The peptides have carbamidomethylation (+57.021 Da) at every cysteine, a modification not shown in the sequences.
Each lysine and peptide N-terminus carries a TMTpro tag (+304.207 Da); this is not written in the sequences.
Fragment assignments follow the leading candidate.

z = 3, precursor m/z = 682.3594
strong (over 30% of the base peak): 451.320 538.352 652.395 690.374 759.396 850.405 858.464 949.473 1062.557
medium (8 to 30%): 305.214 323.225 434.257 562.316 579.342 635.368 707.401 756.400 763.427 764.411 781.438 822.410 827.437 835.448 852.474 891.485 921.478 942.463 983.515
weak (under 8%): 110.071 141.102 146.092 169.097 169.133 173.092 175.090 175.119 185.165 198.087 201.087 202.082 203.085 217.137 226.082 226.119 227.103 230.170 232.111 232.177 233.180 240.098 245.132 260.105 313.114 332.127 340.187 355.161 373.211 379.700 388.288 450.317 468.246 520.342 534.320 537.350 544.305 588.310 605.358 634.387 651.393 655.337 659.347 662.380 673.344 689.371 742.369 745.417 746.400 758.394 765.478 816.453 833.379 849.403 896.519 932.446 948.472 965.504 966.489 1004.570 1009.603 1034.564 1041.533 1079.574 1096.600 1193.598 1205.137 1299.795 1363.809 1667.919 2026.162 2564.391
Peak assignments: y1 (451.32); y2 (538.35); y3 (652.40); y4 (781.44); y5 (852.47); y6 (983.52); y7 (1096.60); b1 (434.26); b2 (562.32); b3 (690.37); b4 (850.41); b5 (949.47); b6 (1062.56); b7 (1193.60); y2-18 (520.34); y3-18 (634.39); y3-17 (635.37); y4-18 (763.43); y4-17 (764.41); y5-17 (835.45); y6-18 (965.50); y6-17 (966.49); y7-17 (1079.57); b2-18 (544.31); b3-17 (673.34); b4-17 (833.38); b5-17 (932.45); a2 (534.32); a3 (662.38); a4 (822.41); a5 (921.48); a6 (1034.56); int(AE-28) (173.09); int(MA-28) (175.09); int(AE) (201.09); int(NS) (202.08); int(MA) (203.09); int(IM-28) (217.14); int(CV-28) (232.11); int(IM) (245.13); int(CV) (260.11); int(MAE) (332.13); intact tag (305.21)
ID: EQQCVIMAENSK [99%]
PTMs: only the fixed ones
Calculated mass: 2044.0578 Da
Precursor mass error: -0.7 ppm
Intensity explained: 63%
Bonds covered: 11 of 11
From protein: Plasminogen (Plg, Q01177)
Location: 70-81
Species: Rattus norvegicus
Precursor neutral mass: 2044.056 Da
Residues whose order the peaks leave open: none

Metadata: The sample under study is from Rattus norvegicus. Sample conditions: material: hippocampus; time: aged (70 weeks old at start); tmt mix: ethanol gavage and water gavage rats; fraction: 19. Protease used: trypsin. Instrument of acquisition: Q Exactive HF.